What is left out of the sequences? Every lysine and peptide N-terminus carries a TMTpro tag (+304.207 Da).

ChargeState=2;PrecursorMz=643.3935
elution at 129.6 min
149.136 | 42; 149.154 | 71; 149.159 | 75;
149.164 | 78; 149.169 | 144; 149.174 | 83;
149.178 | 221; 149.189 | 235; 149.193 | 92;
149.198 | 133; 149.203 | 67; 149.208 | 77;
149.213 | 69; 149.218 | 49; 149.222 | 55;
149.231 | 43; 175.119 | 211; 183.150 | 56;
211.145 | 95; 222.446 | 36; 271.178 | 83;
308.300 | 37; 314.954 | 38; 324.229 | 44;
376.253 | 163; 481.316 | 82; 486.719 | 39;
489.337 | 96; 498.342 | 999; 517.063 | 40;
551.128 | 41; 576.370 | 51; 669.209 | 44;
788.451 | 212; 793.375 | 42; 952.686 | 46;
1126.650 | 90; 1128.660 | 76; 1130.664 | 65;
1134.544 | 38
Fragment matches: y1 175.119 | internal-PL-CO 183.150 | internal-PL 211.145 | y2-NH3 271.178 | internal-PLL 324.229 | b1 376.253 | y4-NH3 481.316 | b2 489.337 | y4 498.342 | b3 576.370 | b5 788.451
Sequence: ALSPDPLLR
Estimated confidence: probable
Mods: only the fixed ones; Theoretical neutral mass: 1284.7726 Da; Backbone bonds with an ion: 5 of 8; Protein match: Pro-interleukin-16 (Il16, O54824); Position in protein: 928-936; Stretches of unproven order: P4-D5, P6-L8

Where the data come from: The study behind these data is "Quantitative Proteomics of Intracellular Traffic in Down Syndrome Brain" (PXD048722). This sample is of Mus musculus origin. Cortex synaptic (Triton-insoluble) fraction; urea/thiourea extraction, barocycler trypsin digestion, TMTpro 16plex labelling, high-pH reversed-phase fractionation with concatenation; nanoLC C18 on Orbitrap Eclipse with FAIMS (CV -45/-60/-75), HCD MS2. The sample: strain: Ts65Dn x B6C3F1 offspring; material: cerebral cortex synaptic fraction; extract: Triton-insoluble synaptic fraction. Digestion protease: trypsin.